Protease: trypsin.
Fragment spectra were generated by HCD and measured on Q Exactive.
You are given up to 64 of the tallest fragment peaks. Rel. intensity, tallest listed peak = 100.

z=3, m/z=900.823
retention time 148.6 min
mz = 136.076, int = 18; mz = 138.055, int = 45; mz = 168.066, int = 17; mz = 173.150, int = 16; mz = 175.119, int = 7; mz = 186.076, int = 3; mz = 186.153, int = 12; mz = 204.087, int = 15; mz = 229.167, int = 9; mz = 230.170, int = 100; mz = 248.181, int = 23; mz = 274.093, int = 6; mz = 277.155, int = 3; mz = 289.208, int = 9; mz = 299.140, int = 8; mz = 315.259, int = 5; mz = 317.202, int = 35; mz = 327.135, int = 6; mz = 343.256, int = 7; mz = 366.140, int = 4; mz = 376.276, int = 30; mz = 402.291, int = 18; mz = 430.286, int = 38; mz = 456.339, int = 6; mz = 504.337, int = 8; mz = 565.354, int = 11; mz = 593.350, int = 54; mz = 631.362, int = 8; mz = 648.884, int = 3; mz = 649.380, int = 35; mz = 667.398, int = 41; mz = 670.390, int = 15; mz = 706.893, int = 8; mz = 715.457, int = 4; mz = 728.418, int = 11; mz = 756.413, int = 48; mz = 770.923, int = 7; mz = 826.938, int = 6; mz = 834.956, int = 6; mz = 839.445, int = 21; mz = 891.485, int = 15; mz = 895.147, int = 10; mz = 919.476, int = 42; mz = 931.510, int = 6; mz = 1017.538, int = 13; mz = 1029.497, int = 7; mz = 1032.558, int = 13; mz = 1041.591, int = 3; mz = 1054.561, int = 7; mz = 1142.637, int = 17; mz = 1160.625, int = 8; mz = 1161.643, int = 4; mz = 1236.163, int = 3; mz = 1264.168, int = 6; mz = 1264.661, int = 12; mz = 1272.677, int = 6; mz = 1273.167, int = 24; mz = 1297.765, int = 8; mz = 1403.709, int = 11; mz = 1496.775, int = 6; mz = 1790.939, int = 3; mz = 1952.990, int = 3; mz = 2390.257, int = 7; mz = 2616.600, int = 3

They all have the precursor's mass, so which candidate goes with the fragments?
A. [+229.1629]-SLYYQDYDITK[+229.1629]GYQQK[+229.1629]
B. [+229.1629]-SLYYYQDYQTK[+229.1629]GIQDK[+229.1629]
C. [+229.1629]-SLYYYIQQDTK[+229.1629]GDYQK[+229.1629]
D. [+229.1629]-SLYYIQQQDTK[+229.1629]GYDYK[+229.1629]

The answer is C, [+229.1629]-SLYYYIQQDTK[+229.1629]GDYQK[+229.1629]. Compare the matched b and y ions: 7 for A, 8 for B, 19 for C and 6 for D.

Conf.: firm, 99%
Matched peaks:
- imm Y, 136.076
- cleaved tag, 230.170
- LY internal, 277.155
- a1, 289.208
- YY-CO internal, 299.140
- b1, 317.202
- YY internal, 327.135
- y1, 376.276
- a2, 402.291
- b2, 430.286
- y2, 504.337
- a3, 565.354
- b3, 593.350
- DTK[+229.1629]G internal, 631.362
- y7^2, 649.380
- y3, 667.398
- y8^2, 706.893
- a4, 728.418
- b4, 756.413
- y9^2, 770.923
- y10^2, 834.956
- y5, 839.445
- a5, 891.485
- p-NH3^3, 895.147
- b5, 919.476
- b11^2, 931.510
- b13^2, 1017.538
- b6, 1032.558
- y13^2, 1054.561
- b7, 1160.625
- b9, 1403.709